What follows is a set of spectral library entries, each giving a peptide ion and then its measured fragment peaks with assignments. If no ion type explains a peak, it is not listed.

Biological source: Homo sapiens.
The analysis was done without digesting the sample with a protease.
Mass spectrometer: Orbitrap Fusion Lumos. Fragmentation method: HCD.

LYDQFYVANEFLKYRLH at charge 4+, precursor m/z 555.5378
110.071 18 Imm-H
120.081 52 Imm-F
136.076 100 Imm-Y
156.077 46 y1
244.093 17 int. DQ
249.160 16 a2
277.155 10 b2
391.162 12 int. DQF
407.156 8 int. YDQ
520.241 11 b4
588.326 22 y4
610.333 17 y9(2+)
637.339 10 y10-NH3(2+)
639.311 9 a5
645.852 76 y10(2+)
667.308 23 b5
695.386 67 y11(2+)
716.421 17 y5
829.505 17 y6
976.576 13 y7
Assignment confidence: 0.99